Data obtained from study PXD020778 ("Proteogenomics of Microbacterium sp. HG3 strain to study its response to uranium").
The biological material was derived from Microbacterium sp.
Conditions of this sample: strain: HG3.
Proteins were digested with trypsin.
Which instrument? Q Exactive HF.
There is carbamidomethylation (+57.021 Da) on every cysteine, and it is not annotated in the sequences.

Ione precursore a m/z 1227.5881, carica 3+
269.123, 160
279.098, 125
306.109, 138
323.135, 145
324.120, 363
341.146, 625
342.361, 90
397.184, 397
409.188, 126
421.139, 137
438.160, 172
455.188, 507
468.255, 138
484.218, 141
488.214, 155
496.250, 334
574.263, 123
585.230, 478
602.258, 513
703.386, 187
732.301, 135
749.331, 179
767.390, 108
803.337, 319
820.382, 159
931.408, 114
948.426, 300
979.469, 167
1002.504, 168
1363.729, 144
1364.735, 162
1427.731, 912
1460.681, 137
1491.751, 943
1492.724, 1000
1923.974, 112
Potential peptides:
1. NPENFFAQIEQAAFSPGNQVPGTGISPDKM[+15.9949]LM[+15.9949]GR (fairly confident)
Formula: C160H246N44O52S2
Theoretical neutral mass: 3679.7399 Da
Precursor error: +0.7 ppm
Cleavages seen: 8 of 33
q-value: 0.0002
Order not fixed by the main ion series: N1-E3, A7-Q8, I9-A13, F14-S26, P27-D28, K29-R34
Matched peaks:
269.123, 160 <PGN internal>
279.098, 125 <none>
306.109, 138 <none>
323.135, 145 <b3-H2O>
324.120, 363 <b3-NH3>
341.146, 625 <b3>
342.361, 90 <none>
397.184, 397 <PGNQ internal>
409.188, 126 <NFF internal>
421.139, 137 <none>
438.160, 172 <b4-NH3>
455.188, 507 <b4>
468.255, 138 <none>
484.218, 141 <none>
488.214, 155 <PENF internal>
496.250, 334 <PGNQV internal>
574.263, 123 <a5>
585.230, 478 <b5-NH3>
602.258, 513 <b5>
703.386, 187 <none>
732.301, 135 <b6-NH3>
749.331, 179 <b6>
767.390, 108 <y6>
803.337, 319 <b7-NH3>
820.382, 159 <none>
931.408, 114 <none>
948.426, 300 <b8>
979.469, 167 <y8>
1002.504, 168 <y9-CH4SO>
1363.729, 144 <none>
1364.735, 162 <none>
1427.731, 912 <y14-CH4SO>
1460.681, 137 <b13>
1491.751, 943 <none>
1492.724, 1000 <none>
1923.974, 112 <none>